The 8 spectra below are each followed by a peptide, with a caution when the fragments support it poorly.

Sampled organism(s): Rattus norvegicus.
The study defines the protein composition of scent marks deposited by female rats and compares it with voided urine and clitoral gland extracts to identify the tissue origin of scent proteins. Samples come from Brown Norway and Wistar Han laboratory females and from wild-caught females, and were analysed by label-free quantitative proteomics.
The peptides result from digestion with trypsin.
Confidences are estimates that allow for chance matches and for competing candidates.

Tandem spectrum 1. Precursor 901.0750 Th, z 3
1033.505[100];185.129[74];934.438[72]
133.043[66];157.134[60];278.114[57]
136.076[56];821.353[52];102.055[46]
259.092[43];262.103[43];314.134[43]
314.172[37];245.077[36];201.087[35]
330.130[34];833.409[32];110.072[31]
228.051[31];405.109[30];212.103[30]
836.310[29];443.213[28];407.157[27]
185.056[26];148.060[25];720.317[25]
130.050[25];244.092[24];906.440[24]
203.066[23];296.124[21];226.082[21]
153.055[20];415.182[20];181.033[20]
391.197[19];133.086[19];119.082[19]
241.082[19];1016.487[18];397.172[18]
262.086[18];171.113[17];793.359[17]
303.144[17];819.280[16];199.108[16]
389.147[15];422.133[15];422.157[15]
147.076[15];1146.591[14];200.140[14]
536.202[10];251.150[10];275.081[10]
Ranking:
1) LAEEYNIPNENTQHLVPTDTC(+57.02)NQ(+0.98), probability 0.55
2) LAEEYNIPNENTQHLVPTDTC(+57.02)N(+0.98)Q, probability 0.35
Species: Rattus norvegicus
Peak annotations (first sequence): 102.055 -> imm E, 110.072 -> imm H, 130.050 -> y1-18, 133.043 -> imm C(cam), 136.076 -> imm Y, 148.060 -> y1, 157.134 -> a2, 185.129 -> b2, 244.092 -> y2-18, 245.077 -> y2-17, 262.103 -> y2, 296.124 -> int. PTD-18, 314.134 -> int. PTD, 314.172 -> b3, 330.130 -> int. AEE, 389.147 -> int. EYN-18, 391.197 -> int. YNI, 405.109 -> y3-17, 407.157 -> int. EYN, 415.182 -> int. PTDT, 422.133 -> y3, 422.157 -> int. EEY, 443.213 -> b4, 536.202 -> int. EEYN, 720.317 -> b6, 819.280 -> y7-17, 833.409 -> b7, 836.310 -> y7

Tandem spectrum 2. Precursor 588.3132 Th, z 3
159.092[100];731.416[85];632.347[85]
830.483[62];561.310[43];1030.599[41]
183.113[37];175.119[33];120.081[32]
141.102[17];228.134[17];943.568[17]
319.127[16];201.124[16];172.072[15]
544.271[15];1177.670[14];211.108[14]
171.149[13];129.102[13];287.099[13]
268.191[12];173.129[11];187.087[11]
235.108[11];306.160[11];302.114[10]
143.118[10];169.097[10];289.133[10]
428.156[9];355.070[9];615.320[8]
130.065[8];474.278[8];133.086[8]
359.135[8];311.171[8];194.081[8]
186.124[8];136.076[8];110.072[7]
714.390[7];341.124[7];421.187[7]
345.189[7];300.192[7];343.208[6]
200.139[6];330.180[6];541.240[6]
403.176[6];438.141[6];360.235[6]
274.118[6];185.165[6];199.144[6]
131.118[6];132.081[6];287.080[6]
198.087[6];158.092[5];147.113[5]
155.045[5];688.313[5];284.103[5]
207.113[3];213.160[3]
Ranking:
1) LNGDWFSIVVASNK(+57.02)R, probability 0.90
Theoretical neutral mass: 1761.9162 Da
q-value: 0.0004
Peak annotations: 120.081 -> imm F, 158.092 -> y1-17, 159.092 -> imm W, 171.149 -> int. VV-28, 172.072 -> int. NG, 173.129 -> int. SI-28, 175.119 -> y1, 183.113 -> int. SI-18, 185.165 -> int. IV-28, 199.144 -> int. VV, 200.139 -> a2, 201.124 -> int. SI, 207.113 -> int. FS-28, 211.108 -> b2-17, 213.160 -> int. IV, 228.134 -> b2, 235.108 -> int. FS, 274.118 -> int. DW-28, 287.099 -> int. NGD, 300.192 -> int. SIV, 302.114 -> int. DW, 343.208 -> y2-17, 359.135 -> int. GDW, 360.235 -> y2, 403.176 -> int. WFS-18, 421.187 -> int. WFS, 474.278 -> y3, 561.310 -> y4, 615.320 -> y5-17, 632.347 -> y5, 714.390 -> y6-17, 731.416 -> y6, 830.483 -> y7, 943.568 -> y8, 1030.599 -> y9, 1177.670 -> y10

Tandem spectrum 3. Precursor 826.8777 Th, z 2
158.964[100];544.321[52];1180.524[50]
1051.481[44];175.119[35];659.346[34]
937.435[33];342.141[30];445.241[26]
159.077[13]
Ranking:
1) TGSGGIENYN(+0.98)DAAQVR, probability 0.85
2) other, probability 0.15
Theoretical neutral mass: 1651.7438 Da
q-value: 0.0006
Peak annotations: 159.077 -> b2, 175.119 -> y1, 342.141 -> b5-18, 544.321 -> y5, 659.346 -> y6, 937.435 -> y8, 1051.481 -> y9, 1180.524 -> y10

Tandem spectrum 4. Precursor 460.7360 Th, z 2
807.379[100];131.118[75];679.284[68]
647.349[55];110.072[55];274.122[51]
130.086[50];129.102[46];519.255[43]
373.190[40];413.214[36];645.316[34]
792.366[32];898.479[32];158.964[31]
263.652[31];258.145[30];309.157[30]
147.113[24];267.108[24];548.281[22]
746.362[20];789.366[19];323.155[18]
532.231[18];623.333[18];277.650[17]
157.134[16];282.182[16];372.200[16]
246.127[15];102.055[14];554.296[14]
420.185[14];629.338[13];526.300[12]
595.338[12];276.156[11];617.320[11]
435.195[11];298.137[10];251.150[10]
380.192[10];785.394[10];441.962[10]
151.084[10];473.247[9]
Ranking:
1) LC(+57.02)VLHEK with a sodium ion in place of a proton (+21.982 Da) (unlocalised), probability 0.90
Peak annotations: 110.072 -> imm H, 129.102 -> y1-18, 130.086 -> y1-17, 147.113 -> y1, 246.127 -> a2, 274.122 -> b2, 298.137 -> y2, 373.190 -> b3, 435.195 -> y3, 548.281 -> y4, 595.338 -> a5, 623.333 -> b5, 629.338 -> y5-18, 647.349 -> y5, 789.366 -> y6-18, 807.379 -> y6

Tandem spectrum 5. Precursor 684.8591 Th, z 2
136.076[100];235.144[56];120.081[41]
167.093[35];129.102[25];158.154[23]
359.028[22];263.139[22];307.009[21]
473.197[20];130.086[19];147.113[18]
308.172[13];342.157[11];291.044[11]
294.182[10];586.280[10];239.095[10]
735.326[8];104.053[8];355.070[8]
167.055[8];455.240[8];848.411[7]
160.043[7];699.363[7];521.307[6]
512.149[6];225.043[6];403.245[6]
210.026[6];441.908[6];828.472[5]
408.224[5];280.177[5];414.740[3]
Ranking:
1) YVMFH(+57.02)LINFK, probability 0.75
2) other, probability 0.25
Peak annotations: 104.053 -> imm M, 120.081 -> imm F, 129.102 -> y1-18, 130.086 -> y1-17, 136.076 -> imm Y, 147.113 -> y1, 235.144 -> a2, 263.139 -> b2, 280.177 -> int. H(+57.02)L-28, 294.182 -> y2, 308.172 -> int. H(+57.02)L, 342.157 -> int. FH(+57.02), 408.224 -> y3, 414.740 -> y6^2, 455.240 -> int. FH(+57.02)L, 473.197 -> int. MFH(+57.02), 521.307 -> y4, 586.280 -> int. MFH(+57.02)L, 735.326 -> b5, 828.472 -> y6, 848.411 -> b6

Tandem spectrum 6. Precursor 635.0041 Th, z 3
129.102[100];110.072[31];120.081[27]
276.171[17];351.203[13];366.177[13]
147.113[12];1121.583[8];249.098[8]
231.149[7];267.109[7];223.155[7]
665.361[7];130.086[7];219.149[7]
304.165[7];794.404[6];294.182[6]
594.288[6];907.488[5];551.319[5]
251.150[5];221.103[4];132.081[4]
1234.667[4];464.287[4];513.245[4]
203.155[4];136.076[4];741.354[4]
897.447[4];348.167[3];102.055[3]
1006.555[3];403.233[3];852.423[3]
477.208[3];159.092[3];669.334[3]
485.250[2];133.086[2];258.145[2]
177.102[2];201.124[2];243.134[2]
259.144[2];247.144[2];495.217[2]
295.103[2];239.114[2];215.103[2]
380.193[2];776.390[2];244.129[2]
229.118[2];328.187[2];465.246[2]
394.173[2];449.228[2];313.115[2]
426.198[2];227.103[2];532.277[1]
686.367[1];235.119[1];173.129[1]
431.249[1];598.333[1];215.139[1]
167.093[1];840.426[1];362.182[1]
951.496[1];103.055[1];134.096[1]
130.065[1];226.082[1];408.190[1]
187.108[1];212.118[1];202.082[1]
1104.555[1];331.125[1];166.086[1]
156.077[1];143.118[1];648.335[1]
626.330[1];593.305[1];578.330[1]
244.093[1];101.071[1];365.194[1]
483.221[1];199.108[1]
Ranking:
1) (+57.02)-VFVEHIDVLENSLGFK, probability 0.75
2) other, probability 0.25
Peak annotations: 102.055 -> imm E, 110.072 -> imm H, 120.081 -> imm F, 129.102 -> a1, 130.086 -> y1-17, 147.113 -> y1, 173.129 -> int. SL-28, 187.108 -> int. DV-28, 201.124 -> int. SL, 202.082 -> int. NS, 215.103 -> int. DV, 215.139 -> int. LE-28, 219.149 -> int. FV-28, 223.155 -> int. HI-28, 226.082 -> int. EN-18, 229.118 -> int. VE, 239.114 -> int. EH-28, 243.134 -> int. LE, 244.093 -> int. EN, 247.144 -> int. FV, 249.098 -> int. EH-18, 251.150 -> int. HI, 258.145 -> int. SLG, 267.109 -> int. EH, 276.171 -> a2, 294.182 -> y2, 304.165 -> b2, 313.115 -> int. ENS-18, 328.187 -> int. IDV, 331.125 -> int. ENS, 348.167 -> int. VEH-18, 351.203 -> y3, 362.182 -> int. EHI-18, 366.177 -> int. VEH, 380.193 -> int. EHI, 403.233 -> b3, 449.228 -> b7^2, 464.287 -> y4, 465.246 -> int. HIDV, 495.217 -> int. EHID, 513.245 -> int. FVEH, 532.277 -> b4, 551.319 -> y5, 648.335 -> y6-17, 665.361 -> y6, 669.334 -> b5, 686.367 -> y12^2, 776.390 -> y7-18, 794.404 -> y7, 897.447 -> b7, 907.488 -> y8, 1006.555 -> y9, 1104.555 -> y10-17, 1121.583 -> y10, 1234.667 -> y11

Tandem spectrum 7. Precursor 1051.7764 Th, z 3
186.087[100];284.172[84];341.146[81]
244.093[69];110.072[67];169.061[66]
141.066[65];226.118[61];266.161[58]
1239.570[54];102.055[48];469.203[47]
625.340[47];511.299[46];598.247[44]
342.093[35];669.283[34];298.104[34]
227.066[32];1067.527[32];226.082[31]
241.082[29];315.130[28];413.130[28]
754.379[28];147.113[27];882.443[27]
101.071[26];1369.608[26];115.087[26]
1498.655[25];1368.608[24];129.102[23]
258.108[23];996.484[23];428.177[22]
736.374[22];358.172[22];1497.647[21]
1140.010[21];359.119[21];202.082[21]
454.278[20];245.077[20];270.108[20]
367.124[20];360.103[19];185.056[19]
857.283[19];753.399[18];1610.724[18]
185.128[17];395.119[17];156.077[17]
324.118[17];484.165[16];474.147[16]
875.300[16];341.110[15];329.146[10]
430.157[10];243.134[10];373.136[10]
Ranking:
1) ANEDDENSPQDQEALEEGDANQ(+0.98)QNGGIHK, probability 0.75
2) ANEDDENSPQDQEALEEGDANQQ(+0.98)NGGIHK, probability 0.10
3) ANEDDENSPQDQEALEEGDANQQN(+0.98)GGIHK, probability 0.05
4) ANEDDENSPQDQEALEEGDAN(+0.98)QQNGGIHK, probability 0.05
Species: Rattus norvegicus
Peak annotations (first sequence): 101.071 -> imm Q, 102.055 -> imm E, 110.072 -> imm H, 129.102 -> y1-18, 147.113 -> y1, 169.061 -> b2-17, 185.128 -> int. AL, 186.087 -> b2, 202.082 -> int. NS, 226.082 -> int. NE-18, 226.118 -> int. PQ, 227.066 -> int. ED-18, 243.134 -> int. LE, 244.093 -> int. NE, 245.077 -> int. ED, 258.108 -> int. QE, 266.161 -> y2-18, 284.172 -> y2, 298.104 -> b3-17, 315.130 -> b3, 329.146 -> int. QEA, 341.110 -> int. NED-18, 341.146 -> int. PQD, 342.093 -> int. EDD-18, 359.119 -> int. NED, 360.103 -> int. EDD, 373.136 -> int. DQE, 413.130 -> b4-17, 428.177 -> int. ENSP, 430.157 -> b4, 454.278 -> y4, 469.203 -> int. PQDQ, 474.147 -> int. NEDD, 511.299 -> y5, 598.247 -> int. PQDQE, 625.340 -> y6, 669.283 -> int. PQDQEA, 736.374 -> y7-17, 753.399 -> y7, 857.283 -> b8-18, 875.300 -> b8, 882.443 -> y8, 996.484 -> y9, 1067.527 -> y10, 1140.010 -> y21^2, 1239.570 -> y12, 1368.608 -> y13, 1369.608 -> y13 isotope, 1497.647 -> y14, 1498.655 -> y14 isotope

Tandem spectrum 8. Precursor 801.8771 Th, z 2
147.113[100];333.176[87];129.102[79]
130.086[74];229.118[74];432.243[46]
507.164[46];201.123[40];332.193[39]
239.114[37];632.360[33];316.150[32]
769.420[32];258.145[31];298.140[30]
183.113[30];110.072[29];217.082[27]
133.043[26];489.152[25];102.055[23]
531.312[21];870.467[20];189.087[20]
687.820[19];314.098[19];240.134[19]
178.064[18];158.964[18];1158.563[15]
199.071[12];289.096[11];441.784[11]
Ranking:
1) LDSEC(+57.02)QTHTVVGQ(+0.98)K, probability 0.95
Theoretical neutral mass: 1601.7355 Da
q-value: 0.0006
Species: Rattus norvegicus
Peak annotations: 102.055 -> imm E, 110.072 -> imm H, 129.102 -> y1-18, 130.086 -> y1-17, 133.043 -> imm C(cam), 147.113 -> y1, 189.087 -> int. SE-28, 199.071 -> int. SE-18, 201.123 -> a2, 217.082 -> int. SE, 229.118 -> b2, 239.114 -> int. TH, 258.145 -> y2-18, 289.096 -> int. C(+57.02)Q, 298.140 -> b3-18, 316.150 -> b3, 333.176 -> y3, 432.243 -> y4, 531.312 -> y5, 632.360 -> y6, 687.820 -> y12^2, 769.420 -> y7, 870.467 -> y8, 1158.563 -> y10